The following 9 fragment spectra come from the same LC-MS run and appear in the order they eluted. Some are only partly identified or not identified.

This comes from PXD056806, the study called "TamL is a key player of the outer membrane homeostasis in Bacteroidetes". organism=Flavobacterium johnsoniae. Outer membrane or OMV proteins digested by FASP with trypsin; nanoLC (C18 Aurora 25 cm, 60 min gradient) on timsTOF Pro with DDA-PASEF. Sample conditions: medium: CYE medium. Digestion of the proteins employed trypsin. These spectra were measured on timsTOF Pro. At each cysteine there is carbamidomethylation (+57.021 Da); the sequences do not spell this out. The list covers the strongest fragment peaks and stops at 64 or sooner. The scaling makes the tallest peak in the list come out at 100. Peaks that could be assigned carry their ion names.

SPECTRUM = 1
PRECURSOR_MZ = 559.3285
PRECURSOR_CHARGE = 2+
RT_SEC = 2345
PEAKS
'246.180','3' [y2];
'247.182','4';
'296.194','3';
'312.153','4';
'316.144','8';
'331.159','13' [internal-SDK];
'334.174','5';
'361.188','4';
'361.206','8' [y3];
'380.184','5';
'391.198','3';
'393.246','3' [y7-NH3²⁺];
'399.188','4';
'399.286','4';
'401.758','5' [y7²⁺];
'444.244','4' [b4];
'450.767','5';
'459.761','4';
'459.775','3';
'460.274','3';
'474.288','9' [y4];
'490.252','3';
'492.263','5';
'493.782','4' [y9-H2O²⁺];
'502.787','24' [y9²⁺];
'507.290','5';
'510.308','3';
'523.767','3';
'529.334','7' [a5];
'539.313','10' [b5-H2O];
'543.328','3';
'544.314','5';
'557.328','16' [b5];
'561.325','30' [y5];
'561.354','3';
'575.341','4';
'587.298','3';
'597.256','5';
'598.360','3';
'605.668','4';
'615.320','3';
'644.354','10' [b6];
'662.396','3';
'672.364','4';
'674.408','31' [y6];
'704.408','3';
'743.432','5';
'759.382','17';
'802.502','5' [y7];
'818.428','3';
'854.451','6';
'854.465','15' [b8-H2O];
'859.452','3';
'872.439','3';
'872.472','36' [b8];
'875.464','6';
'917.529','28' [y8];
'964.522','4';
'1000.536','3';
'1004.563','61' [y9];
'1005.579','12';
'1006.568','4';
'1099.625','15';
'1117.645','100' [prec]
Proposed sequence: ISDKLSLDVK
Conf.: near certain
Close rivals: none
Calculated mass: 1116.6390 Da | Neutral mass: 1116.642 Da

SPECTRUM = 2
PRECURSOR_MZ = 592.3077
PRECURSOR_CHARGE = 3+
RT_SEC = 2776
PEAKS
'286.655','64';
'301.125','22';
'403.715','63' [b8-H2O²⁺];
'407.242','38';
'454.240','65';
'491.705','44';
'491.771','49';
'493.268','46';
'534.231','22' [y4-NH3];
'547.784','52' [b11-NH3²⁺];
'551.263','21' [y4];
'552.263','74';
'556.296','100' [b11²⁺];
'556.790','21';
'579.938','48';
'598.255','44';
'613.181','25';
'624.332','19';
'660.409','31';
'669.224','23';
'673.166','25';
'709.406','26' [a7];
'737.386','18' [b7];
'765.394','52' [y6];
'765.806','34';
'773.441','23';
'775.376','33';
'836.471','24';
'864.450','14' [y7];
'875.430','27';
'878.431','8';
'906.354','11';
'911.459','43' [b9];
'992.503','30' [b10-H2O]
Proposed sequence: SKHIDGVSSVTINDFR
Conf.: very likely
Close rivals: none
Calculated mass: 1773.9010 Da | Neutral mass: 1773.901 Da

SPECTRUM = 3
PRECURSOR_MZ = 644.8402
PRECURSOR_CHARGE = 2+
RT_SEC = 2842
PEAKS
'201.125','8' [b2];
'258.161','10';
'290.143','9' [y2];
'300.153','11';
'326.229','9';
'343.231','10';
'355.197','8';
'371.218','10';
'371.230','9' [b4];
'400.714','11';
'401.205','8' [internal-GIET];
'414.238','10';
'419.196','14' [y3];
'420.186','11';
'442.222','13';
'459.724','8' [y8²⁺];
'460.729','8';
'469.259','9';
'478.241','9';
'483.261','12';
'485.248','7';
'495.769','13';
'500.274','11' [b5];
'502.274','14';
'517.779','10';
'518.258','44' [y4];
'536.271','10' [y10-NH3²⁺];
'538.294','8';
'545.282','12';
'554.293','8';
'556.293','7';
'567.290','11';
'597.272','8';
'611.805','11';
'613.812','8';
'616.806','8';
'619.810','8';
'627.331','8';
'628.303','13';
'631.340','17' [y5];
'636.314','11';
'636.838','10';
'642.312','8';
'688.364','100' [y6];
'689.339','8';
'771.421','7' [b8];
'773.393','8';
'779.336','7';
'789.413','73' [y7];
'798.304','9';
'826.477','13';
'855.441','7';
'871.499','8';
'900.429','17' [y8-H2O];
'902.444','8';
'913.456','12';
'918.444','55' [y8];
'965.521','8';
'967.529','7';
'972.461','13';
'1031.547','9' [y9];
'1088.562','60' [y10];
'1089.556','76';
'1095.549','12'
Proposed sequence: TVGIETGIVEDR
Conf.: near certain
Close rivals: none
Calculated mass: 1287.6670 Da | Neutral mass: 1287.666 Da

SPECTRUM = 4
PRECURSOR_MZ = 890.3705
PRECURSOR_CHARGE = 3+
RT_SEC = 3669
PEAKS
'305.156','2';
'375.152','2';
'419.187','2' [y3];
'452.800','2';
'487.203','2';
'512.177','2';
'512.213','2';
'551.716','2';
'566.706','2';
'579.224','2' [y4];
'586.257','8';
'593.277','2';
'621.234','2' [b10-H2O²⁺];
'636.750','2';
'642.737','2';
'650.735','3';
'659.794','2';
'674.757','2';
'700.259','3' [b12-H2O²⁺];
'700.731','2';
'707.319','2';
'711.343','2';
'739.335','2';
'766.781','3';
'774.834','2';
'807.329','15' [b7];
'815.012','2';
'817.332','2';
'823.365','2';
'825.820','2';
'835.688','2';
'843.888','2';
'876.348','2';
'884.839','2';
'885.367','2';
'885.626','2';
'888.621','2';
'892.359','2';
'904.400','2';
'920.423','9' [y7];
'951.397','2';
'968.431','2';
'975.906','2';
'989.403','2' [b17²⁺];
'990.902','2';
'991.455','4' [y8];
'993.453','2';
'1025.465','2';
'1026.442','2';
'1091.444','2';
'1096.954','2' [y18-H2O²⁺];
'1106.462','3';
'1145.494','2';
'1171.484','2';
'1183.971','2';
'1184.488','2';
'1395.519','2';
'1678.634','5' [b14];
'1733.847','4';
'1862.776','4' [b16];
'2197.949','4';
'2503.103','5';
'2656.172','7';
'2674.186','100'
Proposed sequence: DKNTTCSCYESANFAIDLCDER
Conf.: very likely
Close rivals: none
Calculated mass: 2668.0840 Da | Neutral mass: 2668.090 Da

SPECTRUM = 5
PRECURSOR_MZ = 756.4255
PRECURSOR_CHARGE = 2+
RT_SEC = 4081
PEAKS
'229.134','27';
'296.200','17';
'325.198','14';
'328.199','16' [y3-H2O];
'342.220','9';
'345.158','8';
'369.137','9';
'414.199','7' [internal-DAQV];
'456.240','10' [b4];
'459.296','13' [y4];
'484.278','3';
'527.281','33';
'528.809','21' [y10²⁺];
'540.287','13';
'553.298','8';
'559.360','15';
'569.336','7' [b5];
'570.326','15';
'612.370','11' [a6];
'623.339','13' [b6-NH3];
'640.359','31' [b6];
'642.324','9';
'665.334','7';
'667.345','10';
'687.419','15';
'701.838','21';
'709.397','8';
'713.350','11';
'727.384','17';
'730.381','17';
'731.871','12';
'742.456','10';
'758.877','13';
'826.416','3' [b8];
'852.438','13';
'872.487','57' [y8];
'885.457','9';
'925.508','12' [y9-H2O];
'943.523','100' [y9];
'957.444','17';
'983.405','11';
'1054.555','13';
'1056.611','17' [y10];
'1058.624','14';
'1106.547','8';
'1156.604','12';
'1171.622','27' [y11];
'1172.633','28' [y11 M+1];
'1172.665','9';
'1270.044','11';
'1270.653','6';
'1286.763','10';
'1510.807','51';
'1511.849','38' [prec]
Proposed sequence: LNIDIADAQVIQAK
Conf.: very likely
Close rivals: none
Calculated mass: 1510.8355 Da | Neutral mass: 1510.836 Da

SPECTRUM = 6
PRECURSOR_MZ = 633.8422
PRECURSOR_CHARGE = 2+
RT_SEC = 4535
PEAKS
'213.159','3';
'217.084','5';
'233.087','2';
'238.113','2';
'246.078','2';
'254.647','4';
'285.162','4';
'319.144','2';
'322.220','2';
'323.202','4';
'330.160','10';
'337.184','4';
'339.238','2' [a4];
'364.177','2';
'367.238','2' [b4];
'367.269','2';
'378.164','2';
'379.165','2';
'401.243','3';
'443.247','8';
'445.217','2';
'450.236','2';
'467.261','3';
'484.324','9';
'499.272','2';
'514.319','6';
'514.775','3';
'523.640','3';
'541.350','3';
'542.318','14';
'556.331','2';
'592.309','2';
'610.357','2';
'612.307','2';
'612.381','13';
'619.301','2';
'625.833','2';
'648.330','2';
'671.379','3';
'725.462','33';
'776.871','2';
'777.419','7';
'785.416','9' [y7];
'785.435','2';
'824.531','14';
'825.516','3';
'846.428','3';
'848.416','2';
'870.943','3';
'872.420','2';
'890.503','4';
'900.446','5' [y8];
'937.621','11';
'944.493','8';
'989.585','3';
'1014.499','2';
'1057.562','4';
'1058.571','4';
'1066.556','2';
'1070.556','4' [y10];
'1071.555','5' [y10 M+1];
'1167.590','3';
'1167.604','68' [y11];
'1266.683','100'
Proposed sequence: VPGLDFSFSGLK
Conf.: very likely
Close rivals: none
Calculated mass: 1265.6656 Da | Neutral mass: 1265.670 Da
Probably mixed in: TDLIVIQPLVR (2+, m/z 633.89): b2 217.08, b4 443.25, y4 484.32, b5 542.32, y5 612.38, y6 725.46, y7 824.53, y8 937.62

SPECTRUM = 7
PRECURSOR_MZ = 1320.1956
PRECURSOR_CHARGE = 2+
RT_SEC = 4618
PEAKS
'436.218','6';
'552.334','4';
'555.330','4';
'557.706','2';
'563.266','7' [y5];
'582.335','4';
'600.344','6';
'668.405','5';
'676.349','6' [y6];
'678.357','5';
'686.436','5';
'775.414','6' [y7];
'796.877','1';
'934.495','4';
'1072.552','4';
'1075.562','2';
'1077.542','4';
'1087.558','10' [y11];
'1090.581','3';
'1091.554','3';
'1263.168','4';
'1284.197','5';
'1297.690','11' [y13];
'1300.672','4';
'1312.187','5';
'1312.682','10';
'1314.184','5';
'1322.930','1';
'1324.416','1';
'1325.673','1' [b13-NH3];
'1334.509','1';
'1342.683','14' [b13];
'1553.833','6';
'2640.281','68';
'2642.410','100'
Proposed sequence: QTVTGIITDENGLPLPGASVIEEGTK
Conf.: toss-up
Close rivals: none
Neutral mass: 2638.377 Da

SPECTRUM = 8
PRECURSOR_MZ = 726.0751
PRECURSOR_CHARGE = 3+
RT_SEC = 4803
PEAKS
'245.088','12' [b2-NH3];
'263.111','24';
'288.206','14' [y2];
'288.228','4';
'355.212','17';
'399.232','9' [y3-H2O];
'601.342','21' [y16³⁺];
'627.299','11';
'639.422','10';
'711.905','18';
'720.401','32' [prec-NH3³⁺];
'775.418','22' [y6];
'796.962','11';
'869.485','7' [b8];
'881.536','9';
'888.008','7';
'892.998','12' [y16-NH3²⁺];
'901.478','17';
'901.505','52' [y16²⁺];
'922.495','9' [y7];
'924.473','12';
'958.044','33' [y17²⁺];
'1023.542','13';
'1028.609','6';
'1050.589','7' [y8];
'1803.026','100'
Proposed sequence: FNLPNGLLGISKFNMIEIR
Conf.: very likely
Close rivals: none
Calculated mass: 2175.1874 Da | Neutral mass: 2175.203 Da

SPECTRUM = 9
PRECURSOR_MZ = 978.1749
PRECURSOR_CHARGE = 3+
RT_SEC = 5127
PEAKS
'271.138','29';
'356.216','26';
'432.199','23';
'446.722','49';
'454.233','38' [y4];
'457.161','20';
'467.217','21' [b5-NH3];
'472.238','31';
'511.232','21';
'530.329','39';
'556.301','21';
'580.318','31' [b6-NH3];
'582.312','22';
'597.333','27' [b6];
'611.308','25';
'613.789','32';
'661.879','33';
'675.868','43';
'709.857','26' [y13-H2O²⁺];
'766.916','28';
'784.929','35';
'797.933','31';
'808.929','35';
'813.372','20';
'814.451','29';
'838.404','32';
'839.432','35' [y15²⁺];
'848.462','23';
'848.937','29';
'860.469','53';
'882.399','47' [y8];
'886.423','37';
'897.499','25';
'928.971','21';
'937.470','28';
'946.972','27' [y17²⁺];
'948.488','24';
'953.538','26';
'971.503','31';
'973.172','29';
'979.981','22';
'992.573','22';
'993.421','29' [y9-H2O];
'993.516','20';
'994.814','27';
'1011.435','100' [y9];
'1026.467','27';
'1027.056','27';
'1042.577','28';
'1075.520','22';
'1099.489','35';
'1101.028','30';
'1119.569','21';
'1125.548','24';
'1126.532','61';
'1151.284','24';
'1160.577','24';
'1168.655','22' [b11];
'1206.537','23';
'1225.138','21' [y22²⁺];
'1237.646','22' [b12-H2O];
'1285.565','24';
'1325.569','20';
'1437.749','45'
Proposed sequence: GVVNNITQTIQSIQQAILEAENNSGYK
Conf.: very likely
Close rivals: none
Calculated mass: 2931.4938 Da | Neutral mass: 2931.503 Da